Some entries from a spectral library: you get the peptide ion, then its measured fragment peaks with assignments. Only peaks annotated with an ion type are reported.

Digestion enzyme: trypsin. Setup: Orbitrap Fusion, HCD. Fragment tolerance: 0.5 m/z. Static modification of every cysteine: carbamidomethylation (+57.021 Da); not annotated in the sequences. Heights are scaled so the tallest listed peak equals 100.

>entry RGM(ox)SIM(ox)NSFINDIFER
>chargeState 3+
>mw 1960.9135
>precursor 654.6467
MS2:
[120.1, 28] (F immonium),[129.1, 23] (a1),[175.1, 18] (y1),[281.2, 11] (b5^2+),[354.7, 14] (b6^2+),[451.2, 26] (y3),[455.2, 41] (b8^2+),[561.3, 36] (b5)
[562.2, 18] (b5 iso1),[564.3, 24] (y4),[679.4, 22] (y5),[708.3, 26] (b6),[776.4, 15] (y6-17),[793.3, 100] (y6),[794.3, 49] (y6 iso1),[822.3, 15] (b7)
[889.4, 14] (y7-17),[906.4, 65] (y7),[907.5, 35] (y7 iso1),[909.4, 21] (b8),[910.4, 12] (b8 iso1),[1053.5, 44] (y8),[1054.5, 25] (y8 iso1),[1056.4, 33] (b9)
[1057.4, 22] (b9 iso1),[1140.5, 10] (y9)
Confidence: almost certain

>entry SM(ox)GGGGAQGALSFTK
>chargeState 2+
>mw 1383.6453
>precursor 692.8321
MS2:
[129.1, 21] (y1-18),[147.1, 15] (y1),[230.1, 7] (y2-18),[235.0, 39] (b2),[248.1, 12] (y2),[292.1, 10] (b3),[349.1, 7] (b4),[395.1, 10] (y3)
[445.1, 9] (b6-18),[482.3, 31] (y4),[483.2, 12] (y4 iso1),[516.1, 8] (b7-18),[534.2, 7] (b7),[595.3, 21] (y5),[596.3, 9] (y5 iso1),[644.2, 7] (b8-18)
[649.3, 8] (y6-17 or y14^2+),[666.4, 8] (y6),[683.8, 15] (prec-18^2+),[723.4, 45] (y7),[724.4, 19] (y7 iso1),[790.3, 8] (b10),[834.4, 17] (y8-17),[835.4, 7] (y8-17 iso1)
[851.5, 31] (y8),[852.4, 17] (y8 iso1),[922.4, 21] (y9),[979.5, 16] (y10),[980.5, 11] (y10 iso1),[1036.5, 19] (y11),[1037.5, 11] (y11 iso1),[1093.5, 21] (y12)
[1094.5, 8] (y12 iso1),[1132.5, 6] (y13-18),[1133.5, 8] (y13-17),[1150.5, 100] (y13),[1151.5, 67] (y13 iso1)
Confidence: almost certain

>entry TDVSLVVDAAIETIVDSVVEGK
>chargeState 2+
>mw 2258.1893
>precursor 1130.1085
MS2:
[204.1, 33] (y2),[498.2, 52] (b5-18),[499.1, 23] (b5-18 iso1),[516.2, 23] (b5),[597.3, 58] (b6-18),[615.3, 89] (b6),[616.1, 31] (b6 iso1),[618.3, 22] (y6)
[715.3, 27] (y7-18),[733.3, 35] (y7),[832.4, 24] (y8),[945.4, 37] (y9),[971.4, 56] (b10),[972.5, 37] (b10 iso1),[1046.5, 100] (y10),[1175.5, 85] (y11)
[1176.5, 36] (y11 iso1),[1288.8, 45] (y12)
Confidence: almost certain

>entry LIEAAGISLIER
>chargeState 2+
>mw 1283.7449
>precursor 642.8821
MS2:
[157.1, 5] (y1-18),[175.1, 14] (y1),[199.2, 80] (a2),[227.2, 44] (b2),[304.2, 6] (y2),[356.2, 16] (b3),[385.2, 10] (y7-18^2+),[417.3, 7] (y3)
[427.3, 12] (b4),[428.2, 4] (b4 iso1),[470.3, 5] (a5),[498.3, 5] (b5),[527.3, 4] (a6),[530.3, 8] (y4),[555.3, 7] (b6),[617.4, 47] (y5)
[618.4, 10] (y5 iso1),[730.4, 17] (y6),[737.4, 4] (b8-18),[755.5, 4] (b8),[787.5, 78] (y7),[788.5, 28] (y7 iso1),[840.5, 8] (y8-18),[858.5, 53] (y8)
[859.5, 20] (y8 iso1),[929.5, 45] (y9),[930.5, 27] (y9 iso1),[1040.5, 7] (y10-18),[1058.6, 100] (y10),[1059.5, 51] (y10 iso1),[1171.6, 4] (y11)
Confidence: almost certain

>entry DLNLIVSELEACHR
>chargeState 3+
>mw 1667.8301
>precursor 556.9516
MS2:
[175.1, 14] (y1),[201.1, 100] (a2),[229.1, 22] (b2),[272.2, 7] (y4^2+),[312.1, 8] (y2),[343.1, 25] (b3),[456.2, 8] (b4),[472.2, 7] (y3)
[501.2, 27] (y8^2+),[543.2, 18] (y4),[544.1, 8] (y4 iso1),[550.7, 38] (y9^2+),[569.3, 8] (b5),[607.3, 27] (y10^2+),[663.8, 11] (y11^2+),[672.2, 26] (y5)
[673.1, 12] (y5 iso1),[721.3, 25] (y12^2+),[785.3, 18] (y6),[914.3, 11] (y7),[1001.4, 39] (y8),[1002.4, 24] (y8 iso1),[1100.5, 27] (y9),[1101.4, 20] (y9 iso1)
Confidence: almost certain